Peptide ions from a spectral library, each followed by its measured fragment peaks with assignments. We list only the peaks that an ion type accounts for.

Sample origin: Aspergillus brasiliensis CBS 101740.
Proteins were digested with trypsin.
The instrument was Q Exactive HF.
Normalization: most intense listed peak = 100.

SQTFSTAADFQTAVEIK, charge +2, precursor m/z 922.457
216.097 = 100.0 [b2]
299.135 = 95.6 [b3-H2O]
317.146 = 38.5 [b3]
371.229 = 24.7 [y3-H2O]
446.198 = 18.4 [b4-H2O]
488.305 = 24.9 [y4]
788.446 = 23.6 [y7]
935.509 = 45.8 [y8]
1050.539 = 44.4 [y9]
1121.576 = 65.1 [y10]
1192.614 = 32.7 [y11]
1293.661 = 49.9 [y12]
1527.758 = 21.8 [y14]
Match confidence: secure

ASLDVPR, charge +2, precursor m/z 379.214
70.066 = 11.0 [imm(P)]
72.081 = 19.6 [imm(V)]
86.097 = 100.0 [imm(L/I)]
159.077 = 15.8 [b2]
175.119 = 28.0 [y1]
371.240 = 27.4 [y3]
599.347 = 10.0 [y5]
Match confidence: probable

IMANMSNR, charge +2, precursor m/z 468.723
86.097 = 100.0 [imm(L/I)]
175.119 = 39.5 [y1]
217.137 = 93.8 [a2]
245.132 = 28.7 [b2]
359.170 = 37.5 [y3-NH3]
507.237 = 18.3 [y4]
621.281 = 21.0 [y5]
675.299 = 14.1 [y6-NH3]
692.320 = 87.7 [y6]
823.350 = 16.9 [y7]
Match confidence: secure

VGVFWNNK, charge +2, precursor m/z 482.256
72.081 = 100.0 [imm(V)]
84.081 = 19.4 [imm(K-NH3)]
120.081 = 26.1 [imm(F)]
129.103 = 31.2 [a2]
147.112 = 6.1 [y1]
157.097 = 17.1 [b2]
261.156 = 11.6 [y2]
304.165 = 8.3 [internal GVF]
334.154 = 6.5 [internal FW]
354.682 = 5.5 [y5 2+]
358.170 = 8.9 [y3-NH3]
375.199 = 13.0 [y3]
561.273 = 14.4 [y4]
708.342 = 18.7 [y5]
864.426 = 8.2 [y7]
Match confidence: secure

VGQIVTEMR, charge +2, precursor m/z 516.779
72.081 = 72.7 [imm(V)]
84.045 = 12.9 [imm(E-H2O)]
86.097 = 38.8 [imm(L/I)]
101.071 = 68.8 [imm(Q)]
129.102 = 17.3 [a2]
157.097 = 20.1 [b2]
175.119 = 24.3 [y1]
186.087 = 22.1 [internal GQ]
201.122 = 6.1 [internal VT]
257.160 = 10.4 [a3]
285.155 = 71.1 [b3]
289.132 = 8.9 [y2-NH3]
299.170 = 11.4 [internal GQI]
306.159 = 34.4 [y2]
370.243 = 6.5 [a4]
398.238 = 8.4 [b4]
429.728 = 21.0 [y7-H2O 2+]
435.200 = 11.6 [y3]
536.249 = 57.5 [y4]
635.317 = 100.0 [y5]
748.402 = 64.6 [y6]
876.460 = 7.0 [y7]
933.479 = 33.6 [y8]
Match confidence: secure